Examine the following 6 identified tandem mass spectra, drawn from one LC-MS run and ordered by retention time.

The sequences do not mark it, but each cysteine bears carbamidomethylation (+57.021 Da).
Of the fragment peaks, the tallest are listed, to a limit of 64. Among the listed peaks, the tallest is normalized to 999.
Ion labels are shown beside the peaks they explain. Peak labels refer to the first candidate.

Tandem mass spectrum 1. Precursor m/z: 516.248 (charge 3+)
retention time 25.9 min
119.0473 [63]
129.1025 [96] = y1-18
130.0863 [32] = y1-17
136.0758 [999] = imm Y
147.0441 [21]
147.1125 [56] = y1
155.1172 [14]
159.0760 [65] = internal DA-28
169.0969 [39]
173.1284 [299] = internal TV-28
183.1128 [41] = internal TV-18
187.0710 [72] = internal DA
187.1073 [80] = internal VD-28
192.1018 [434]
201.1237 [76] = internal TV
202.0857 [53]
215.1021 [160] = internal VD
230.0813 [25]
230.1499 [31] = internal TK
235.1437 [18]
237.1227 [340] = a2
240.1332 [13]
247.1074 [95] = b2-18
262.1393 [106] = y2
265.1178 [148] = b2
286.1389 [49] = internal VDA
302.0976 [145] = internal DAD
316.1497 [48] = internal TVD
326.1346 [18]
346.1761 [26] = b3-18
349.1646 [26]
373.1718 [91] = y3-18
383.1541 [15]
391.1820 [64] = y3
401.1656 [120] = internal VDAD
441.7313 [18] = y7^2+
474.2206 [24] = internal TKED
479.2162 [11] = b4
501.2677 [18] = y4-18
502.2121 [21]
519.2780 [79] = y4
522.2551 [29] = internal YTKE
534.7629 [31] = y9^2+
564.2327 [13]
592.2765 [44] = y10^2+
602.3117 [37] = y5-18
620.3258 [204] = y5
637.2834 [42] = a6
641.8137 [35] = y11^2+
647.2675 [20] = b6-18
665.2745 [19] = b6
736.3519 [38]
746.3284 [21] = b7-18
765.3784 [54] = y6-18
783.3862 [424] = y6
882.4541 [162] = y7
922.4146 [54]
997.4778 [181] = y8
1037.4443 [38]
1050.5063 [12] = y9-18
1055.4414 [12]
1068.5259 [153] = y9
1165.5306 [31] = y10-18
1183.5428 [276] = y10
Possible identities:
#1 YTVDADVYTKEDK, very high
Species: Sordaria macrospora

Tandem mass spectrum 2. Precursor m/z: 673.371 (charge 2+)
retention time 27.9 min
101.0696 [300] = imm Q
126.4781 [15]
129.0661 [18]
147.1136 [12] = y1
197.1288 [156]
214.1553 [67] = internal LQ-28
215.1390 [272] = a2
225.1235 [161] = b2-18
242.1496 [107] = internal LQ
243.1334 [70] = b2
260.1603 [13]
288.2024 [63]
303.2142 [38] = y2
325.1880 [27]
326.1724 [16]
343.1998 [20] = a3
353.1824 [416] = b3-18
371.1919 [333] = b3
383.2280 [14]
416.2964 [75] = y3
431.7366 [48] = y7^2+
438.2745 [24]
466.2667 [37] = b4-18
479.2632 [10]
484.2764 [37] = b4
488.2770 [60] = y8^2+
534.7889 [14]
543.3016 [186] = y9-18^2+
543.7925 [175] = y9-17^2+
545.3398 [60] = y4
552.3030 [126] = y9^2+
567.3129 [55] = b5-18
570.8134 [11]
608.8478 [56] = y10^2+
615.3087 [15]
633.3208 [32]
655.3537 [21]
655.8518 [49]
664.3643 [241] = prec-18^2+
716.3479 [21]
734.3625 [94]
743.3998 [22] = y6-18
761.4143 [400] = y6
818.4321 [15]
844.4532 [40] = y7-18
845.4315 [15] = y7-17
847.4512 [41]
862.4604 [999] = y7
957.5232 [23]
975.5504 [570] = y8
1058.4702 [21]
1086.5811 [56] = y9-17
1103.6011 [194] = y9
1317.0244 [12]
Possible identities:
#1 ELQITSEELRK, very high
Species: Sordaria macrospora

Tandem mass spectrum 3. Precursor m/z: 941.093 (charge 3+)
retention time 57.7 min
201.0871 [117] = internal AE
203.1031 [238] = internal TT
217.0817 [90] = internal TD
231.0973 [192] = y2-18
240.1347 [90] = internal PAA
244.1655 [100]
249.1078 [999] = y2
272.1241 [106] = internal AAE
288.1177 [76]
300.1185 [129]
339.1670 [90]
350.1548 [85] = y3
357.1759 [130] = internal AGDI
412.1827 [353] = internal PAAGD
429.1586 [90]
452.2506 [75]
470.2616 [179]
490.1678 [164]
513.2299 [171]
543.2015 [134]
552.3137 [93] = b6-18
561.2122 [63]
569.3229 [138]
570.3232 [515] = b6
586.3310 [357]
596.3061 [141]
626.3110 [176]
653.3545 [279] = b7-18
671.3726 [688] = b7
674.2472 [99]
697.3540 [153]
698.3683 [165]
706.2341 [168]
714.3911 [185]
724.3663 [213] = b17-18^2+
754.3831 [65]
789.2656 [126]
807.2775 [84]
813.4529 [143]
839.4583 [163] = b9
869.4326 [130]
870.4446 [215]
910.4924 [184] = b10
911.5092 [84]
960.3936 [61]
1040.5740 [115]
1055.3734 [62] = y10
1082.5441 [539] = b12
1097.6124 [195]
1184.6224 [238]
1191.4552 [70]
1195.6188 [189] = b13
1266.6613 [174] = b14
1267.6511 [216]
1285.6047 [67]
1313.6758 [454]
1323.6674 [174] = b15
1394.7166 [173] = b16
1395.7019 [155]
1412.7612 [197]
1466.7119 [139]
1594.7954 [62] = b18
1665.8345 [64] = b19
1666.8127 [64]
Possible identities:
#1 GKVEGVTPAAGDIAGAAEATTDGDAMDTTE, high
Species: Sordaria macrospora

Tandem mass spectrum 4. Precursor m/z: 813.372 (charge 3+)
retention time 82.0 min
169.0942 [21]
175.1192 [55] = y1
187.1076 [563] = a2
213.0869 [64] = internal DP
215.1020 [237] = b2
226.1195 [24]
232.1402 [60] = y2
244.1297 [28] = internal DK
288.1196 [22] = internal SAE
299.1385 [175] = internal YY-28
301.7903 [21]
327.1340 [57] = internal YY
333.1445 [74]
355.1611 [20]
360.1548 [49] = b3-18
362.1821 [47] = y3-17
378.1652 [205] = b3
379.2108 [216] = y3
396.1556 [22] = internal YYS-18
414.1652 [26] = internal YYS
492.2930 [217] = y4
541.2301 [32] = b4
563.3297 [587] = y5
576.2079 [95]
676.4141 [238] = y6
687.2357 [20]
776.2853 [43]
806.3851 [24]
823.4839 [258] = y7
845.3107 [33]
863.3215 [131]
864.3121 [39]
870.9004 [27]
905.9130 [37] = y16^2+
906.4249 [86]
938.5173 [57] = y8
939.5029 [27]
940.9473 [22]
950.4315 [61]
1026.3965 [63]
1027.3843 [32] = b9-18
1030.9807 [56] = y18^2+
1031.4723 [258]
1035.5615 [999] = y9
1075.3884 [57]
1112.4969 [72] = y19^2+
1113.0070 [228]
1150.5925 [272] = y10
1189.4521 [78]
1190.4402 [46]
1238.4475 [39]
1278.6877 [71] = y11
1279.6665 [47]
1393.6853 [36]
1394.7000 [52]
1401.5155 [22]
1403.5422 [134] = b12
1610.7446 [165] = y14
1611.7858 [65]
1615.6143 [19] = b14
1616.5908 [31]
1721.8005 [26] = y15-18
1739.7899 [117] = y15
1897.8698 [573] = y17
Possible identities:
#1 DVYYSAEGCDKDPDFIAIFGR, very high
Species: Sordaria macrospora

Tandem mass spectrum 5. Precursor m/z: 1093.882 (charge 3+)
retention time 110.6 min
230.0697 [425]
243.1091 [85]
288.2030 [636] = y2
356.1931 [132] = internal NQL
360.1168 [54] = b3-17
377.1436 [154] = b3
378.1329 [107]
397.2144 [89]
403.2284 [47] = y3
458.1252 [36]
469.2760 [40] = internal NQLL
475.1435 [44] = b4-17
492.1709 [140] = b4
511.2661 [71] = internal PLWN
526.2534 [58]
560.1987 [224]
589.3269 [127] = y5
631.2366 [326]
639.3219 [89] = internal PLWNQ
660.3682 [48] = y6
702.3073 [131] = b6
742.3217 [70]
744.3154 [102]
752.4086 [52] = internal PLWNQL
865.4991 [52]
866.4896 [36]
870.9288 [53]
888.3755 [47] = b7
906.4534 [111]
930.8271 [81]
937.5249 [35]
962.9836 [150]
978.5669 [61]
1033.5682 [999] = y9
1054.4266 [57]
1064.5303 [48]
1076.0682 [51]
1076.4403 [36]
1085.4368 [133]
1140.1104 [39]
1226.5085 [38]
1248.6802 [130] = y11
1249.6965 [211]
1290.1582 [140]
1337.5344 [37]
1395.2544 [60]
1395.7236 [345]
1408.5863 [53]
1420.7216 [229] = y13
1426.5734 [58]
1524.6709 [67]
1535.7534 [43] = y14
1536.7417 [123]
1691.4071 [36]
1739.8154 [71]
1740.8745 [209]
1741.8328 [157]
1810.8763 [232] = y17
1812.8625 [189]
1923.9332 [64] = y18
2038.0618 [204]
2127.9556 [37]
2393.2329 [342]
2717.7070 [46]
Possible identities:
#1 NDFDPLWNQLLIAGFDGDSKPYLASVDLR, high
Species: Sordaria macrospora

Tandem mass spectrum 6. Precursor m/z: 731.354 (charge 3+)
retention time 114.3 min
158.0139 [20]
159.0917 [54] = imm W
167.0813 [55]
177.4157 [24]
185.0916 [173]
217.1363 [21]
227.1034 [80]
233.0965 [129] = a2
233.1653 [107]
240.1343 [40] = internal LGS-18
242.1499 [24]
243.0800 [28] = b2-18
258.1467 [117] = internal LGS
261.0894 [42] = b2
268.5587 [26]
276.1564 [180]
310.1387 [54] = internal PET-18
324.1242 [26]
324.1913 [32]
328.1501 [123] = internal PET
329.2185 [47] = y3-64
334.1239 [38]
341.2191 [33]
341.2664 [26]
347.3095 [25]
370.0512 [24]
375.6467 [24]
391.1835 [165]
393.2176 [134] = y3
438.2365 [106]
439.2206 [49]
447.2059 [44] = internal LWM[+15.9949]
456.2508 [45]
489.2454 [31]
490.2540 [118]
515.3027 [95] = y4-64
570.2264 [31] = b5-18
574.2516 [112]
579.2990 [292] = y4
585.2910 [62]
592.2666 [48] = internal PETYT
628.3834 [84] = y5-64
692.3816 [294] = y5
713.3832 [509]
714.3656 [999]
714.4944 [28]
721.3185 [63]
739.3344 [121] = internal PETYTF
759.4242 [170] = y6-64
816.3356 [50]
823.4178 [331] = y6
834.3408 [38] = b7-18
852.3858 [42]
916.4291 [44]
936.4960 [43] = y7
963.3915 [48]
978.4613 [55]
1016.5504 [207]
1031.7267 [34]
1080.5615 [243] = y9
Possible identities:
#1 EMPETYTFLGSLMLWM[+15.9949]VK, high
Species: Sordaria macrospora

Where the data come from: Taxon: Sordaria macrospora. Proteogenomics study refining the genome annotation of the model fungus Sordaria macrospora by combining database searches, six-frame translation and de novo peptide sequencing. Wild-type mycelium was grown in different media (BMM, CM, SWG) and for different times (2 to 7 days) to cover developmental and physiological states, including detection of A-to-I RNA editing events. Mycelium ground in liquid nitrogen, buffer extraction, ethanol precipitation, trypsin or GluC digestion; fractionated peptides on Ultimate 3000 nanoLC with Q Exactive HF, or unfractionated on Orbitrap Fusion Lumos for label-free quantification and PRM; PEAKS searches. The proteins underwent trypsin digestion.